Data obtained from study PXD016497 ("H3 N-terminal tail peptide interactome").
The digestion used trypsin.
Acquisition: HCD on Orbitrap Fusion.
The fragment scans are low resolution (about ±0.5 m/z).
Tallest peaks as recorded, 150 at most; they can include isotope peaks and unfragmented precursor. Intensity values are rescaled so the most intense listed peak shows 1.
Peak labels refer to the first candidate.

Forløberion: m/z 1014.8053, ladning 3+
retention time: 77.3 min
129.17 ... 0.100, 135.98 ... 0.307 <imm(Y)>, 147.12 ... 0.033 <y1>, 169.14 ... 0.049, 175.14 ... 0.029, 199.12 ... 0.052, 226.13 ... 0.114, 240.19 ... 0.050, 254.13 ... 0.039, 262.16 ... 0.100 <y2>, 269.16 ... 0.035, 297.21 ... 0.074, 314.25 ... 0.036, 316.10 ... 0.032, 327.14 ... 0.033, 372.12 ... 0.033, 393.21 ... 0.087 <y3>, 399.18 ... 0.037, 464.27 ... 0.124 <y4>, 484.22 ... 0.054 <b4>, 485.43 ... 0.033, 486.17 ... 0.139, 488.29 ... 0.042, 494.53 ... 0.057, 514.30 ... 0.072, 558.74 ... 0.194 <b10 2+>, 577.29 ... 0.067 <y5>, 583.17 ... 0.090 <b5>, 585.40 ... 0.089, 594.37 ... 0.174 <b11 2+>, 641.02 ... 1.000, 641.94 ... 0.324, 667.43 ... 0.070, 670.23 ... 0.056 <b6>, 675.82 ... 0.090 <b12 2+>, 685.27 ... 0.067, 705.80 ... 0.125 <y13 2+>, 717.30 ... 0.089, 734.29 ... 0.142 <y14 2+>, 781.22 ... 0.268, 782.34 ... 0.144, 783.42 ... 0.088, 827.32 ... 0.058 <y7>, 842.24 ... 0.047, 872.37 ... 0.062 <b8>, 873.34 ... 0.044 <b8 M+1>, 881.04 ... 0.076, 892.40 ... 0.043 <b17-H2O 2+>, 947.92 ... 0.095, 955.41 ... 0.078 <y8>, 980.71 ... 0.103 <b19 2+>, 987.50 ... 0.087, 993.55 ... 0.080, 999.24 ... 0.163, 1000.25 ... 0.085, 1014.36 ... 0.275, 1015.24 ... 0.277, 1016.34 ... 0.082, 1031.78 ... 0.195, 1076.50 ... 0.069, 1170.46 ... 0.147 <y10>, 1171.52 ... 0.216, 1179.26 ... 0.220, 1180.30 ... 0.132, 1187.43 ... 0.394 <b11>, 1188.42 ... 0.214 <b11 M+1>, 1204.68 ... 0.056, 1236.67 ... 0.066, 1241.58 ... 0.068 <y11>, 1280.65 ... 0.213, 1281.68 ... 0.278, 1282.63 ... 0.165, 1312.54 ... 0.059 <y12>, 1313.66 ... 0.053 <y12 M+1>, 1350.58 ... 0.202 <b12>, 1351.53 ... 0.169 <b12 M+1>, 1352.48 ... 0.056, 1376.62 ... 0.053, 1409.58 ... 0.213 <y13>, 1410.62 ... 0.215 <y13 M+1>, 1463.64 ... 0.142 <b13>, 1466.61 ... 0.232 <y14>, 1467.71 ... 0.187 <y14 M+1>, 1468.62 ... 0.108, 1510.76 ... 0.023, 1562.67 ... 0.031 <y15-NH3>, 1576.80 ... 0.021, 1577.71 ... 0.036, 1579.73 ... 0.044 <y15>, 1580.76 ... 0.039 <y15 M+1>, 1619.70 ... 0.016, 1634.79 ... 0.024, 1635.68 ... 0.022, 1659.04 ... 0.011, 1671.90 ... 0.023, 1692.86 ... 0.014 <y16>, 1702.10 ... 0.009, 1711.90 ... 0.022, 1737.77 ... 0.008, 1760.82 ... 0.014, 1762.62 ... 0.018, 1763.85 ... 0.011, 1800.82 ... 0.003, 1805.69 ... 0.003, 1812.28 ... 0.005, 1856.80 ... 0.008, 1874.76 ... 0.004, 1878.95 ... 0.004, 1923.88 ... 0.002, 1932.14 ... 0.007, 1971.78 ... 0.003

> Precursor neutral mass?
Computed: 3041.394 Da. Method: (m/z − 1.00728) × 3.

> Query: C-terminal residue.
K, lysine.

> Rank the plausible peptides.
#1 NTMHVSMADEAYLIGPAASQQSYLAMDK, 0.99

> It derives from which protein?
Methylcrotonoyl-CoA carboxylase subunit alpha, mitochondrial (mccc1.S, Q6GMB7), residues 79 to 106; it is shared, with other genes numbering 1.